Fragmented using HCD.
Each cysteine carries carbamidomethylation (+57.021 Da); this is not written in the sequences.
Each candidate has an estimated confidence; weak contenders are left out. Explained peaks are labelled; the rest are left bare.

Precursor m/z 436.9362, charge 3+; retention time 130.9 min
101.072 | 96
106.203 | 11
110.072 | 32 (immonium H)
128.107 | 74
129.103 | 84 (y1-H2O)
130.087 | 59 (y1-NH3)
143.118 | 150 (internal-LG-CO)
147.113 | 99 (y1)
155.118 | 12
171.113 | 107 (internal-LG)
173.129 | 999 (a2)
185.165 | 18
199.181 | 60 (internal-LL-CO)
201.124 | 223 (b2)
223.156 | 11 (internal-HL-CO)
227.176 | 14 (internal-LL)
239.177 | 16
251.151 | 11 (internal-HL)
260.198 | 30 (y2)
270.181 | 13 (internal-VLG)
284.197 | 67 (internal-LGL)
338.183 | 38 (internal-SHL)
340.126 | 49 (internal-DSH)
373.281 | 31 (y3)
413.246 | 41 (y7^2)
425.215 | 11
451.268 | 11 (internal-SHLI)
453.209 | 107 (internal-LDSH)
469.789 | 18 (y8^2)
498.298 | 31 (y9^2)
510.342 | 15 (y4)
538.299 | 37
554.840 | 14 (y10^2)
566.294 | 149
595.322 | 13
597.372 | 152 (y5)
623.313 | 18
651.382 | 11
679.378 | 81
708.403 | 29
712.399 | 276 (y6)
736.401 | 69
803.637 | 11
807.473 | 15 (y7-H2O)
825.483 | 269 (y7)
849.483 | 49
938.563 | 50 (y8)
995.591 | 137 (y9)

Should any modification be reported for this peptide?
No, none.

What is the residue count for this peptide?
12 residues long.

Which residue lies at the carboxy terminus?
K, that is, lysine.

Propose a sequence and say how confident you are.
TVLGLLDSHLIK
Estimated probability: 0.99
Close rivals: n/a

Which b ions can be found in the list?
b2.

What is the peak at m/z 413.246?
The peak at m/z 413.246 is y7^2: the last 7 residues (LDSHLIK), charge 2+.

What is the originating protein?
14-3-3 protein sigma (SFN, P31947), residues 98 to 109.

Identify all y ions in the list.
y1, y2, y3, y4, y5, y6, y7, y8, y9 and y10.